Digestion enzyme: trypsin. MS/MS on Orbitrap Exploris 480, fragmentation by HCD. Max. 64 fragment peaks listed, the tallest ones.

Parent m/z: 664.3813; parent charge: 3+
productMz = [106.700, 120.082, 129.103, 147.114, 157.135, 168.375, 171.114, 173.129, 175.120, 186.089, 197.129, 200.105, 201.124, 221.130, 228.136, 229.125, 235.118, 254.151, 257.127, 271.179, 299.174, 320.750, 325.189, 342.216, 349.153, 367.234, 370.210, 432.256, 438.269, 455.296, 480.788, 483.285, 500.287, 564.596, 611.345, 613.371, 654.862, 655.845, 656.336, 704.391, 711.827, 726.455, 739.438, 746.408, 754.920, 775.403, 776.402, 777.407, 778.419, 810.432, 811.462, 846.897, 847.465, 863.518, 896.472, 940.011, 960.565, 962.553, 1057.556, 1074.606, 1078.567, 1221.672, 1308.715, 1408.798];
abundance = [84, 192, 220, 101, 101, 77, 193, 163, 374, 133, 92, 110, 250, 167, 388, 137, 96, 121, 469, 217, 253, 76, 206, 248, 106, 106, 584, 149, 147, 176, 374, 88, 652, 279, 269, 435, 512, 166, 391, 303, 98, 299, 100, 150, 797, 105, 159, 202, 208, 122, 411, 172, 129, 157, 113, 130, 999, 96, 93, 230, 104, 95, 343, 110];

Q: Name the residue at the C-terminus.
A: Arginine, symbol R.

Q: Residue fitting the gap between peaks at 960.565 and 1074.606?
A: With a residue mass of 114.043, asparagine (N) matches the gap of 114.041.

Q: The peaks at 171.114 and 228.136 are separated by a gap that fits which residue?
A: Subtraction gives 57.022, which matches the residue mass of glycine (G) (57.021).

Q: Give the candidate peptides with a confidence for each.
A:
1. LGGAAITVSFNPHLLPIDR: 99%

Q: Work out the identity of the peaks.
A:
m/z 175.12: y1
m/z 500.29: y4
m/z 613.37: y5
m/z 726.46: y6
m/z 863.52: y7
m/z 432.26: y7²⁺
m/z 960.57: y8
m/z 480.79: y8²⁺
m/z 1074.61: y9
m/z 1221.67: y10
m/z 611.35: y10²⁺
m/z 1308.72: y11
m/z 654.86: y11²⁺
m/z 704.39: y12²⁺
m/z 754.92: y13²⁺
m/z 811.46: y14²⁺
m/z 171.11: b2
m/z 228.14: b3
m/z 299.17: b4
m/z 370.21: b5
m/z 746.41: y13-NH3²⁺
m/z 271.18: a4
m/z 342.22: a5
m/z 173.13: internal TV-CO
m/z 186.09: internal GGA
m/z 200.11: internal GAA
m/z 201.12: internal TV
m/z 235.12: internal PH
m/z 257.13: internal GGAA
m/z 349.15: internal SFN
m/z 120.08: imm F

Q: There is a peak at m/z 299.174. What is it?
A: What appears at m/z 299.174 is b4, namely the first 4 residues (LGGA), charge 1+.

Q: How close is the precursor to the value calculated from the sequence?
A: Taking 664.3739 as the calculated m/z, the error equals +11.1 ppm.

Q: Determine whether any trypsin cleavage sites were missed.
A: No.

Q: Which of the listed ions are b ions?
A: b2, b3, b4 and b5.